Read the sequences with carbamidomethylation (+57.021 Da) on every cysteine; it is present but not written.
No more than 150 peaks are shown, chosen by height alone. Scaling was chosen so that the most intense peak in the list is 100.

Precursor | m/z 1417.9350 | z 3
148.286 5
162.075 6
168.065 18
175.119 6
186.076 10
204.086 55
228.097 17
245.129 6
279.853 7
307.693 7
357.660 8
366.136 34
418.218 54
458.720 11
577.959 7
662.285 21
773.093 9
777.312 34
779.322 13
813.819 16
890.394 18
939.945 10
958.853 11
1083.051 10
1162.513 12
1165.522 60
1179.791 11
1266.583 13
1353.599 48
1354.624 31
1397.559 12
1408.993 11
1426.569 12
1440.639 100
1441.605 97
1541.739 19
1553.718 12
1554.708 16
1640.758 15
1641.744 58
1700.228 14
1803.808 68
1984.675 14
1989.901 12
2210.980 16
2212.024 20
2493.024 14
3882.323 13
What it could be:
1. GCTPCFCFGHSSVCTNAVGYSVYSISSTFQIDEDGWR | 0.90
Elemental formula: C183H263N49O61S4; Share of listed intensity explained: 42%; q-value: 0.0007; Protein: Laminin subunit gamma-1 (LAMC1, P11047)
Peaks accounted for:
y(1): 175.119
y(3): 418.218
y(5): 662.285
y(6): 777.312
y(7): 890.394
y(9): 1165.522
y(11): 1353.599
y(12): 1440.639
y(13): 1553.718
y(14): 1640.758
y(15): 1803.808
y(17): 1989.901
b(25)-H2O^2: 1397.559

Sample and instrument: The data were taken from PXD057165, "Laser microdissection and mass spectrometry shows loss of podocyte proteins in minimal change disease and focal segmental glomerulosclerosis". The sample was taken from Homo sapiens. Observational proteomic study comparing podocyte proteins in laser-microdissected glomeruli from kidney biopsies of adults with minimal change disease and primary focal segmental glomerulosclerosis against membranous nephropathy (proteinuric control) and time-zero kidney transplant biopsies (nonproteinuric control). Each case was processed and analysed separately by label-free LC-MS/MS. Experimental condition: material: kidney glomeruli (laser-microdissected, FFPE biopsy); clinical group: membranous nephropathy. The proteins were cleaved with trypsin. The spectra were recorded on Q Exactive.